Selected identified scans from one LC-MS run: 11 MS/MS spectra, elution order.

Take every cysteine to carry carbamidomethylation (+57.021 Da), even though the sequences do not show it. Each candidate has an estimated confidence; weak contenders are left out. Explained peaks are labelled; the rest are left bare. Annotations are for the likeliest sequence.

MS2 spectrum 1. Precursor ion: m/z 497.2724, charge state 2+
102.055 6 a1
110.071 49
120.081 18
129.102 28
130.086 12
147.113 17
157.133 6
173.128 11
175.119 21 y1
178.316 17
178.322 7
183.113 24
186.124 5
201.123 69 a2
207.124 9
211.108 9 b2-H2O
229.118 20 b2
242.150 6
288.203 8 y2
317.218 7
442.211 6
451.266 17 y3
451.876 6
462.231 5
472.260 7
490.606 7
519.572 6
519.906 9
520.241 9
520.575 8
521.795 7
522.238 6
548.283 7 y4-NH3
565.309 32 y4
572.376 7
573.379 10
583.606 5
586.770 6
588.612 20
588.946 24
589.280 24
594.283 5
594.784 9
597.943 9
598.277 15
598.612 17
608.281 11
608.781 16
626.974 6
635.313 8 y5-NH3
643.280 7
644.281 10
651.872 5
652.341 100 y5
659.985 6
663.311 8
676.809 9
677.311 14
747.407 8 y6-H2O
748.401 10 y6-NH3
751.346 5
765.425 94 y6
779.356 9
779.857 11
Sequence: EVLSNYIR
ID confidence: 0.99
Calculated mass: 992.5291 Da | Precursor error: +1.2 ppm | Share of listed intensity explained: 42% | Bond coverage: 6 of 7 | Precursor neutral mass: 992.530 Da

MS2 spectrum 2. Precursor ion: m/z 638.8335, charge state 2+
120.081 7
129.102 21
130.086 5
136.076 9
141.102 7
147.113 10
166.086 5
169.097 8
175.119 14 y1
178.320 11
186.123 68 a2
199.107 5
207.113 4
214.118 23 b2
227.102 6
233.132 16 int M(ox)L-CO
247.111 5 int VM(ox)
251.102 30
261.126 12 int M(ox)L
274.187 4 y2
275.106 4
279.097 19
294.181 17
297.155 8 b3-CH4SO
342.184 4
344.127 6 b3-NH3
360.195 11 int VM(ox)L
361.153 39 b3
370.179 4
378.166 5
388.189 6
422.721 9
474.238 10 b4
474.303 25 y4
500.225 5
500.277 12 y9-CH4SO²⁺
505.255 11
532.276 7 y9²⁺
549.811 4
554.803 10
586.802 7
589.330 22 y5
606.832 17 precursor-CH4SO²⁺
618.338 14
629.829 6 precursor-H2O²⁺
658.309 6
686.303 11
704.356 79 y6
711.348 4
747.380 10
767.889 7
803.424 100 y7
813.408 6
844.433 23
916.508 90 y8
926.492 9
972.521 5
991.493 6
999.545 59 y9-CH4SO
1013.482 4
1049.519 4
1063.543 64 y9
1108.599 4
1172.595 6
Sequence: NVM(ox)LVDDSIVR
ID confidence: 0.99
Calculated mass: 1275.6493 Da | Precursor error: +2.5 ppm | Share of listed intensity explained: 67% | Bond coverage: 8 of 10 | Precursor neutral mass: 1275.652 Da

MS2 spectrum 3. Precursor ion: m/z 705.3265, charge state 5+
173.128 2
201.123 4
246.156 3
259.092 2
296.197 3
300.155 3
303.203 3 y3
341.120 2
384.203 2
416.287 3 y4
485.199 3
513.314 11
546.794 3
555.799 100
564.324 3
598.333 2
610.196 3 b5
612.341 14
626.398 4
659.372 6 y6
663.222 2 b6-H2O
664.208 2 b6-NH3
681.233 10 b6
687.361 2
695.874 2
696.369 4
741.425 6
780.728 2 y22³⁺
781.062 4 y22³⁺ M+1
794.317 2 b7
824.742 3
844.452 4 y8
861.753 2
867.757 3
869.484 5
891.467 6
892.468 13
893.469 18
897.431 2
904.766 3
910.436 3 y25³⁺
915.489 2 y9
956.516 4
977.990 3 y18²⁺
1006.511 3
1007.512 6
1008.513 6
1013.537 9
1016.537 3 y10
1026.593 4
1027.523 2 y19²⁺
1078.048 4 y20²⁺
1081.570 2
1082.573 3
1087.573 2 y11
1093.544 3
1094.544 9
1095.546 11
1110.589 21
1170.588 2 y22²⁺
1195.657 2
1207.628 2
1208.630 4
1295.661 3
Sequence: TSM(ox)CNALEEMGQTVEVHHHEVATAGQNEIGVK
ID confidence: 0.90
Calculated mass: 3521.5974 Da | Precursor error: -0.4 ppm | Share of listed intensity explained: 16% | Bond coverage: 14 of 31 | Precursor neutral mass: 3521.596 Da

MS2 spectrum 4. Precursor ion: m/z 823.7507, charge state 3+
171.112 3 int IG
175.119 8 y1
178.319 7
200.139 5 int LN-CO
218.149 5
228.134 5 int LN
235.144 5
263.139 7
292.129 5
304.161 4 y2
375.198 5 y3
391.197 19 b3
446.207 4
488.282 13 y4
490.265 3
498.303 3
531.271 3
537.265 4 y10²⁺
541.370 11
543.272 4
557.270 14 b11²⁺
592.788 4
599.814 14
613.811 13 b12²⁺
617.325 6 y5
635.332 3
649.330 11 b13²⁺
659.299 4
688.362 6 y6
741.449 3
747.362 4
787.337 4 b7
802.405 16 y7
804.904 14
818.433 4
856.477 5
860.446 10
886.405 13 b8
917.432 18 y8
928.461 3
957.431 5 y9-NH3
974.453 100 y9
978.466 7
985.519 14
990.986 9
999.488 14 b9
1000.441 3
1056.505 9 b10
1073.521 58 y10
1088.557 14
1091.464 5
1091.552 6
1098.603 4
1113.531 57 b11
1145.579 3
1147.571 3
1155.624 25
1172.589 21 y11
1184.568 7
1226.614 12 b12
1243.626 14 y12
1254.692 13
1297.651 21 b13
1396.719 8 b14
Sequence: YLNGHSDVIGGIAVVGDNAELAER
ID confidence: 0.99
Calculated mass: 2468.2296 Da | Precursor error: +0.3 ppm | Share of listed intensity explained: 67% | Bond coverage: 18 of 23 | Precursor neutral mass: 2468.230 Da
Probably mixed in: VYQVGIEDAEPLIAK (2+), giving 218.149 [y2], 263.139 [b2], 490.265 [b4], 541.370 [y5], 741.449 [y7], 856.477 [y8], 985.519 [y9], 1098.603 [y10], 1155.624 [y11], 1254.692 [y12]

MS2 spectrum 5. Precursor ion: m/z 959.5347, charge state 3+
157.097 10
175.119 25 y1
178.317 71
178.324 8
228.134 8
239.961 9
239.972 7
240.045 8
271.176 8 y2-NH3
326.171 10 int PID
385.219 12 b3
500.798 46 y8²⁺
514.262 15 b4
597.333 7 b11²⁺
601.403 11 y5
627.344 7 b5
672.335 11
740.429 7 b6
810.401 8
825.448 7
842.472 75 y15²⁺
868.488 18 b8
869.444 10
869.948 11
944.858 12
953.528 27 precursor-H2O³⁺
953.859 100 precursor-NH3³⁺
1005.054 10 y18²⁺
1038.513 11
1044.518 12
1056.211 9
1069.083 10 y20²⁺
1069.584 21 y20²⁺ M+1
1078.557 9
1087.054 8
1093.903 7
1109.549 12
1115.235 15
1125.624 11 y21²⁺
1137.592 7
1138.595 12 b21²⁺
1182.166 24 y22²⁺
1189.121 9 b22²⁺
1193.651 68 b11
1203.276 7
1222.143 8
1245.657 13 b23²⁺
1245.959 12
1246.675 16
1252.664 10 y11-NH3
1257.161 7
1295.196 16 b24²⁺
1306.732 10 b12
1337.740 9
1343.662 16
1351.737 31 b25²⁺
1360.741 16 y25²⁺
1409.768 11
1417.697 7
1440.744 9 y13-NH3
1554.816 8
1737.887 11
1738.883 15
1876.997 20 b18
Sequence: RVEELIGAPIDIISTGPDRNETIVLR
ID confidence: 0.99
Calculated mass: 2875.5767 Da | Precursor error: +1.9 ppm | Share of listed intensity explained: 62% | Bond coverage: 14 of 25 | Precursor neutral mass: 2875.582 Da

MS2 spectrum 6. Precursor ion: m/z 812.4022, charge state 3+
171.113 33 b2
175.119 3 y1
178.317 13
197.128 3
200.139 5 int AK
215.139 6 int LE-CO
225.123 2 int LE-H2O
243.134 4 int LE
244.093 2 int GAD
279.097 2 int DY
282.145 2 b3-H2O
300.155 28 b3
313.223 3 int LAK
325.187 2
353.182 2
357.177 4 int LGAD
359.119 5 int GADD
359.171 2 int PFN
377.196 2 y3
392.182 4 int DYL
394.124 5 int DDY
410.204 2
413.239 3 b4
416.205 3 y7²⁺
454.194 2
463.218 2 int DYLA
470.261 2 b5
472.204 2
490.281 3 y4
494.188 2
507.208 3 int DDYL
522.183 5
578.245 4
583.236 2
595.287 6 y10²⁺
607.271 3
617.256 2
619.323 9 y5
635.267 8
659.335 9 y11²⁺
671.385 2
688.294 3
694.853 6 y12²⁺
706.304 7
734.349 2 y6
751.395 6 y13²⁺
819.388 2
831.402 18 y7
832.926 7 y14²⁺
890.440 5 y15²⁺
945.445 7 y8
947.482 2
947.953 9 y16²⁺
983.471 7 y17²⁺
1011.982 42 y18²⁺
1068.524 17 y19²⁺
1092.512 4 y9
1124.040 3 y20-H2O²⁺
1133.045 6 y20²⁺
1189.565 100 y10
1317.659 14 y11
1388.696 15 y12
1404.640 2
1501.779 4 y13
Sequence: GLELGADDYLAKPFNPDELMAR
ID confidence: 0.99
Calculated mass: 2434.1839 Da | Precursor error: +0.4 ppm | Share of listed intensity explained: 86% | Bond coverage: 19 of 21 | Precursor neutral mass: 2434.185 Da

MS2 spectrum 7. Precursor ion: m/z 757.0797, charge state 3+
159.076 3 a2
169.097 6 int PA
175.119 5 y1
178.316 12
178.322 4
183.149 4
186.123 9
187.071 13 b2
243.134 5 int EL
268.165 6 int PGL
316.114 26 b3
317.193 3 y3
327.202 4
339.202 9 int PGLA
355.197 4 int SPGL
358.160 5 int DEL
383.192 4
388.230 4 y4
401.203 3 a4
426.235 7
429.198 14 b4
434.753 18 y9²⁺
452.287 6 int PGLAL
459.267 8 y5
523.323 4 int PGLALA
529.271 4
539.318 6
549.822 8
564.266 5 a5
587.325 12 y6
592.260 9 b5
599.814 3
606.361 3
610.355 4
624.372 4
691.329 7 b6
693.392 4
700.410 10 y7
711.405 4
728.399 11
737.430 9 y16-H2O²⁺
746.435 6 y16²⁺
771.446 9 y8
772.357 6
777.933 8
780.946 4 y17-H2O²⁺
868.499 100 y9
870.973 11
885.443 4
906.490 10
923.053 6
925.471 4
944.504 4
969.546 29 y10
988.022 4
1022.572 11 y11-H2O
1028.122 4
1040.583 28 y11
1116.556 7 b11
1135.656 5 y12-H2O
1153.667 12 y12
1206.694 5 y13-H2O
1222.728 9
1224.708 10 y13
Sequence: ADELYVSPGLALATPALQAAAAR
ID confidence: 0.99
Calculated mass: 2268.2114 Da | Precursor error: +2.6 ppm | Share of listed intensity explained: 72% | Bond coverage: 18 of 22 | Precursor neutral mass: 2268.217 Da

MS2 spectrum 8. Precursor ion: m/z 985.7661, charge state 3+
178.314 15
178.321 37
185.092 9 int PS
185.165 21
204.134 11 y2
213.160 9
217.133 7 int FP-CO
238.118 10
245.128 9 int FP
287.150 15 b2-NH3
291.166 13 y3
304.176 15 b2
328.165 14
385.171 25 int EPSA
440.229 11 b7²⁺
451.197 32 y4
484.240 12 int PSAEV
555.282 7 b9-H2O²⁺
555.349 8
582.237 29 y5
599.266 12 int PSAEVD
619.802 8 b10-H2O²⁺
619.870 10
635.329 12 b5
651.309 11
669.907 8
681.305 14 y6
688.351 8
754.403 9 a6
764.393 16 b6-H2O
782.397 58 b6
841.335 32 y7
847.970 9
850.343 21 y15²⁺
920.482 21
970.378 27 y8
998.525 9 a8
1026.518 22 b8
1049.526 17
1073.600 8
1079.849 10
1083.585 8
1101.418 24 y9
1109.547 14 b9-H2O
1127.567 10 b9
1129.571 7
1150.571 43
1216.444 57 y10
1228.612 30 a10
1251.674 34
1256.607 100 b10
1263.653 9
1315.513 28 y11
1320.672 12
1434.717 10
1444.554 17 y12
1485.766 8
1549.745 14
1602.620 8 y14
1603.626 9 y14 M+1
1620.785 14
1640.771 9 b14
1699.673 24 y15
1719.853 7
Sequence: FRPSFFPFTEPSAEVDMECVMCSGK
ID confidence: 0.99
Calculated mass: 2954.2747 Da | Precursor error: +0.6 ppm | Share of listed intensity explained: 67% | Bond coverage: 19 of 24 | Precursor neutral mass: 2954.276 Da

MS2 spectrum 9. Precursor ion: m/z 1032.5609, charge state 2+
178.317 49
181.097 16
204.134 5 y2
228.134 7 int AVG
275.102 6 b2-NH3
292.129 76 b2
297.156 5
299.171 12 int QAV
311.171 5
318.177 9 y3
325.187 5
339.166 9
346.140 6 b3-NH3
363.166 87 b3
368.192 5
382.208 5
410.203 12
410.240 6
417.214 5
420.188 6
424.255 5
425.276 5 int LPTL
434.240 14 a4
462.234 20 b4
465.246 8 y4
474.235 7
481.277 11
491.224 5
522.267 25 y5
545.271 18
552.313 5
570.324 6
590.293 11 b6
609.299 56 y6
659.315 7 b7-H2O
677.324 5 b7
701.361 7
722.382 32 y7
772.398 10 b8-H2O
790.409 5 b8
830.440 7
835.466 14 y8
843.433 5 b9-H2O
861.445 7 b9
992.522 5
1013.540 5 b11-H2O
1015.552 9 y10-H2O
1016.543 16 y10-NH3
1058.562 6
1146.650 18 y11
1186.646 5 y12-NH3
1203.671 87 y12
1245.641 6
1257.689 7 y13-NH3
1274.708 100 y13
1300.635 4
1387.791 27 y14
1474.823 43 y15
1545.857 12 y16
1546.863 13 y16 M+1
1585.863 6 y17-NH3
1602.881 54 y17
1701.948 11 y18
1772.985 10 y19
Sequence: YQAVGASIAGLPTLLSGFNGK
ID confidence: 0.99
Calculated mass: 2063.1051 Da | Precursor error: +1.0 ppm | Share of listed intensity explained: 80% | Bond coverage: 16 of 20 | Precursor neutral mass: 2063.107 Da

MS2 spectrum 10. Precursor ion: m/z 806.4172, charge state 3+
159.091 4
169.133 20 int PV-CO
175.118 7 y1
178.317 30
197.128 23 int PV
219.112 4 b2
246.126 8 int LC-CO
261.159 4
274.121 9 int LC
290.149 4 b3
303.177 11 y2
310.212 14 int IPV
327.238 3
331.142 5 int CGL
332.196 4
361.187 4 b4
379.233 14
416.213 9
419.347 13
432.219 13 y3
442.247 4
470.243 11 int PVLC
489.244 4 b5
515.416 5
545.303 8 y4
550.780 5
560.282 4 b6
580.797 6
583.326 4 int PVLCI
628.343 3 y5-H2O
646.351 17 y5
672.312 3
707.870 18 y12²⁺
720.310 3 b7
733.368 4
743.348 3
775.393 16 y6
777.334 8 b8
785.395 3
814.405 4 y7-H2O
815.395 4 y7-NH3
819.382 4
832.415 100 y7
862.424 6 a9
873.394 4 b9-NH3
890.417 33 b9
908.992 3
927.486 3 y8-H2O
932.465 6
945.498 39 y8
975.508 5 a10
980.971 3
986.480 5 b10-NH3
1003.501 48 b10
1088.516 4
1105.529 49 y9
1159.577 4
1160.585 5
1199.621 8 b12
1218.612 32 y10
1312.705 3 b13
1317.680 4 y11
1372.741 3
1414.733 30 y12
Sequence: FAAAQACGLIPVLCIGETLEQR
ID confidence: 0.99
Calculated mass: 2416.2243 Da | Precursor error: +2.3 ppm | Share of listed intensity explained: 80% | Bond coverage: 20 of 21 | Precursor neutral mass: 2416.230 Da

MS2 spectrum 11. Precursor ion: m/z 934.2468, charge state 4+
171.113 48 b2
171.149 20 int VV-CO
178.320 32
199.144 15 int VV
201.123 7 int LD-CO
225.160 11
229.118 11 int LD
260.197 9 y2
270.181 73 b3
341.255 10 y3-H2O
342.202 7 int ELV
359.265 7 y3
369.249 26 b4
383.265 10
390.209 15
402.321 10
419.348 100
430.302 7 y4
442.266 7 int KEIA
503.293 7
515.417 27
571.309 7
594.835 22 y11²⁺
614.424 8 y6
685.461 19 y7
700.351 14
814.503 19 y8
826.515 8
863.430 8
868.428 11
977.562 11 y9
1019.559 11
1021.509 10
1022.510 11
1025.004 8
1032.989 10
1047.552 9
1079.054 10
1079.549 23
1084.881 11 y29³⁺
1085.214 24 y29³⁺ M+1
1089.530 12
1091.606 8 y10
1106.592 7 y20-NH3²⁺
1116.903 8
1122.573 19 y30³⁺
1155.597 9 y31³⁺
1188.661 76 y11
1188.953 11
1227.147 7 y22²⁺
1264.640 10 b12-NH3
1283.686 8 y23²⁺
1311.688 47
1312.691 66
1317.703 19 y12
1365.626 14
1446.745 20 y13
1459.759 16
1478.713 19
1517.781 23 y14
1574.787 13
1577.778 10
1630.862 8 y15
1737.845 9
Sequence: AVVVLDENDNVLHSELVKEIAEEPNYEAALAVLK
ID confidence: 0.99
Calculated mass: 3732.9462 Da | Precursor error: +3.2 ppm | Share of listed intensity explained: 50% | Bond coverage: 19 of 33 | Precursor neutral mass: 3732.958 Da

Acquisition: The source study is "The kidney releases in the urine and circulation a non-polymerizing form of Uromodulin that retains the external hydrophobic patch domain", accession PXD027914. Recorded for this sample: organism: Homo sapiens; method: Orbitrap Fusion Lumos, trypsin digest, EThcD. The sample was digested using trypsin. Ions fragmented via HCD.